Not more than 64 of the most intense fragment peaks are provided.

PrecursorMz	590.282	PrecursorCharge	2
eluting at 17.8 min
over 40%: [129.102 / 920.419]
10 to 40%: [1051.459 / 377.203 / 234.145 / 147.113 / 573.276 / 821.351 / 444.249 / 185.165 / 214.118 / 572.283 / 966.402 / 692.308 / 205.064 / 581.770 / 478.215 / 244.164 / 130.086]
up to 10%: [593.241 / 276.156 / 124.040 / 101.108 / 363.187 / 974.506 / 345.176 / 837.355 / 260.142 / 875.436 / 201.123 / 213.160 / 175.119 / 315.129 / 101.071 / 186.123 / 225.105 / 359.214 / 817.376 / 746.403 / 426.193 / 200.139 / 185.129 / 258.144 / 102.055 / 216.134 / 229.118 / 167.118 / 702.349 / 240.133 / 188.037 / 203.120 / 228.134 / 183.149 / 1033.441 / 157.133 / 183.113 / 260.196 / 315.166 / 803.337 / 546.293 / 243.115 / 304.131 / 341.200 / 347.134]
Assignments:
147.113	y_1 +K
234.145	y_2 +S
363.187	y_3 +E
478.215	y_4 +D
593.241	y_5 +D
692.308	y_6 +V
821.351	y_7 +E
920.419	y_8 +V
1051.459	y_9 +M
260.142	b_2 +KM
359.214	b_3 +V
702.349	b_6 +EVD
817.376	b_7 +D
1033.441	b_9 +ES
129.102	y_1-H2O
130.086	y_1-NH3
216.134	y_2-H2O
345.176	y_3-H2O
803.337	y_7-H2O
243.115	b_2-NH3
341.200	b_3-H2O
101.108	a_1
581.770	precursor-NH3++
102.055	immonium E
Best hit: KMVEVDDESK - 99%
Elemental formula: C48H82N12O20S | Calculated mass: 1178.5489 Da | Intensity explained: 54% | Cleavages seen: 9 of 9 | Measured neutral mass: 1178.549 Da | Order taken from the database: none

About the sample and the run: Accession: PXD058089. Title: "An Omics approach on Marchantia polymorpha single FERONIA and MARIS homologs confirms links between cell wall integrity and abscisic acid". Origin (species): Marchantia polymorpha. Sample details: run type: fraction series; material: thallus with rhizoids; pooled conditions: Tak-1, Tak-2, Mpfer-1, Mpmri-1; extract: strong cation exchange fractionation; fraction: SCX fraction 5. enzyme=trypsin. Instrument and fragmentation method: Q Exactive Plus, HCD.